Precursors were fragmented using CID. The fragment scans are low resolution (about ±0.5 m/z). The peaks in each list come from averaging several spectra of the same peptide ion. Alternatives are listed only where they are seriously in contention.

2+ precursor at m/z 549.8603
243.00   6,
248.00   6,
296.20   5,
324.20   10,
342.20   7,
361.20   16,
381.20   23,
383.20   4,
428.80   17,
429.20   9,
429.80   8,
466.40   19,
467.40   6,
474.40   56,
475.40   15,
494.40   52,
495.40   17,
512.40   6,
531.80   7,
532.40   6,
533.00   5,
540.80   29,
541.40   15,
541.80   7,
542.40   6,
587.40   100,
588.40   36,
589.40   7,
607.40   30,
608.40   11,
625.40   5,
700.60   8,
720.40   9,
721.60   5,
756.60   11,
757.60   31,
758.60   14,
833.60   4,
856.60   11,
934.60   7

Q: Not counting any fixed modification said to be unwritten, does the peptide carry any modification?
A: The answer is no.

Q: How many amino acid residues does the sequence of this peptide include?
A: Number of residues: 10.

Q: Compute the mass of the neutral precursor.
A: Applying (m/z − 1.00728) × 2 yields 1097.706 Da.

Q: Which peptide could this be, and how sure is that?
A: ELVGLIILTK
Est. probability: 99%

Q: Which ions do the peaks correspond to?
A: b3-H2O at 324.20 | b3 at 342.20 | y3 at 361.20 | b4-H2O at 381.20 | y8++ at 428.80 | y4 at 474.40 | y4 isotope at 475.40 | b5-H2O at 494.40 | b5-H2O isotope at 495.40 | b5 at 512.40 | prec-H2O++ at 540.80 | y5 at 587.40 | y5 isotope at 588.40 | b6-H2O at 607.40 | b6-H2O isotope at 608.40 | b6 at 625.40 | y6 at 700.60 | y7 at 757.60 | y7 isotope at 758.60 | b8-H2O at 833.60 | y8 at 856.60 | b9-H2O at 934.60

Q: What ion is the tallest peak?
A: Identity of m/z 587.40: y5 - the last 5 residues (IILTK), charge 1+.